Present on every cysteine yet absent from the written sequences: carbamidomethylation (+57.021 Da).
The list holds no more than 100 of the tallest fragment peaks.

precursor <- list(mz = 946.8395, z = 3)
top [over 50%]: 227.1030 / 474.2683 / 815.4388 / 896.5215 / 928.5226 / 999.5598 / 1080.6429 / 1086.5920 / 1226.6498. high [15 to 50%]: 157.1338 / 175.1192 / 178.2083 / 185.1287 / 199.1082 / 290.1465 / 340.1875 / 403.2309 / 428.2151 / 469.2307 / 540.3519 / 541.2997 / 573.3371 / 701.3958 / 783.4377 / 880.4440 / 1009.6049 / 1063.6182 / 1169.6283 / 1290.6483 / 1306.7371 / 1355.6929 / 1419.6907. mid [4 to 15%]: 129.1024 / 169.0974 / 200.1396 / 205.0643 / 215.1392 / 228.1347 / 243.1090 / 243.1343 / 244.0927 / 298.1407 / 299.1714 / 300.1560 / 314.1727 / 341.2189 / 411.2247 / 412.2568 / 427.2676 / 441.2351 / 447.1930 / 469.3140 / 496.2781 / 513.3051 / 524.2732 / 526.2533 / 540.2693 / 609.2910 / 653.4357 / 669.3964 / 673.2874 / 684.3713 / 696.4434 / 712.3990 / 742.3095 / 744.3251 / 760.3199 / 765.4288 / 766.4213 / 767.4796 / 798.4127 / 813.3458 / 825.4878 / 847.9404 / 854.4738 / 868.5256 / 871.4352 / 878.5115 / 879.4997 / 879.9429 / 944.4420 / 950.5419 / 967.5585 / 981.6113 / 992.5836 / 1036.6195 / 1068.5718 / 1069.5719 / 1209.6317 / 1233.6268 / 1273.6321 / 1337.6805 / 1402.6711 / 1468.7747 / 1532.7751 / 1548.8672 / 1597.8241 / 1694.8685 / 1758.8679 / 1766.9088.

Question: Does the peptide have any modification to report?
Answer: Reportable modification: yes; oxidation on M16.

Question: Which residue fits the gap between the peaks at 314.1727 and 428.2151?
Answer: Observed difference: 114.0424. Matching residue: asparagine (N). Residue mass: 114.0429.

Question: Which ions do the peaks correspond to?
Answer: y1 +R at 175.1192; y2 +D at 290.1465; y3 +I at 403.2309; y4 +A at 474.2683; y5 +V at 573.3371; y6 +Q at 701.3958; y7 +N at 815.4388; y8 +L at 928.5226; y9 +A at 999.5598; y10 +S at 1086.5920; y11 +M[Oxidation] at 1233.6268; y12 +G at 1290.6483; y13 +E at 1419.6907; y14 +L at 1532.7751; y16 +PE at 1758.8679; y16(2+) at 879.9429; b2 +AI at 185.1287; b3 +E at 314.1727; b4 +N at 428.2151; b5 +I at 541.2997; b6 +K at 669.3964; b7 +N at 783.4377; b8 +I at 896.5215; b9 +I at 1009.6049; b10 +A at 1080.6429; b12 +PE at 1306.7371; b14 +LE at 1548.8672; b20(2+) at 1069.5719; y6-NH3 at 684.3713; y7-NH3 at 798.4127; y10-H2O at 1068.5718; y11-CH4SO at 1169.6283; y12-CH4SO at 1226.6498; y12-NH3 at 1273.6321; y13-CH4SO at 1355.6929; y13-NH3 at 1402.6711; y14-CH4SO at 1468.7747; y15-CH4SO at 1597.8241; y16-CH4SO at 1694.8685; y16-CH4SO(2+) at 847.9404; b5-NH3 at 524.2732; b7-H2O at 765.4288; b8-H2O at 878.5115; b8-NH3 at 879.4997; b9-NH3 at 992.5836; b10-NH3 at 1063.6182; b23-H2O(2+) at 1209.6317; a2 at 157.1338; a5 at 513.3051; a8 at 868.5256; a9 at 981.6113; AP internal at 169.0974; PE-CO internal at 199.1082; NI-CO internal at 200.1396; GM[Oxidation] internal at 205.0643; IE-CO internal at 215.1392; PE internal at 227.1030; NI internal at 228.1347; NQ internal at 243.1090; IE internal at 243.1343; EN internal at 244.0927; APE internal at 298.1407; ALN internal at 299.1714; LEG internal at 300.1560; PEL internal at 340.1875; NII internal at 341.2189; IAPE internal at 411.2247; NIIA internal at 412.2568; LEGM[Oxidation] internal at 447.1930; PELE internal at 469.2307; IKNI internal at 469.3140; PELEG internal at 526.2533; PELEGM[Oxidation] internal at 673.2874; y16(2+) iso1 at 880.4440

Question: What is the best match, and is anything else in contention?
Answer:
#1 AIENIKNIIAPELEGM[Oxidation]SALNQVAIDR	confident